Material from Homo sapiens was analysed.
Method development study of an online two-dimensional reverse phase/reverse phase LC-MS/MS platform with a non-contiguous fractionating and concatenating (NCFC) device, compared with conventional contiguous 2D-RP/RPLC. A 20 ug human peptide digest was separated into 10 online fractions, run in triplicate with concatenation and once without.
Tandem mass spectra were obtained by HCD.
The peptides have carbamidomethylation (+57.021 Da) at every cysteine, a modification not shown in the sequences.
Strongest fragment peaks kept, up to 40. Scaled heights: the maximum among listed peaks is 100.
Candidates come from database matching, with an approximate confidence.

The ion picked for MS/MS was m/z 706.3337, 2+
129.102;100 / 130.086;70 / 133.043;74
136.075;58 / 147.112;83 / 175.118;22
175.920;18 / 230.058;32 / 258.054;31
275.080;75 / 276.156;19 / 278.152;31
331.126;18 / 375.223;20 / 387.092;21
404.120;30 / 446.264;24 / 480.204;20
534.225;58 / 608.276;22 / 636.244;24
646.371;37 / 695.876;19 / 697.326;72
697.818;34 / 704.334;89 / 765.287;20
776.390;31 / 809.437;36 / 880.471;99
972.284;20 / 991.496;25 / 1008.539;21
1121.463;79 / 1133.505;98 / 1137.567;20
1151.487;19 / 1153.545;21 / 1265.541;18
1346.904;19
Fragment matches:
| m/z | ion |
|---|---|
| 147.112 | y1 |
| 276.156 | y2 |
| 375.223 | y3 |
| 446.264 | y4 |
| 646.371 | y6 |
| 809.437 | y7 |
| 880.471 | y8 |
| 1008.539 | y9 |
| 1137.567 | y10 |
| 275.080 | b2 |
| 404.120 | b3 |
| 1265.541 | b11 |
| 129.102 | y1-H2O |
| 130.086 | y1-NH3 |
| 991.496 | y9-NH3 |
| 258.054 | b2-NH3 |
| 387.092 | b3-NH3 |
| 133.043 | a1 |
| 697.326 | precursor-H2O^2 |
| 697.818 | precursor-NH3^2 |
| 136.075 | imm(Y) |
Peptide call: CNEQAYSLAVEK
How sure: firm
Other possibilities: none
Source protein: NADH dehydrogenase [ubiquinone] iron-sulfur protein 2, mitochondrial (NDUFS2, O75306)
Species: Homo sapiens
Order taken from the database: C1-N2, S7-L8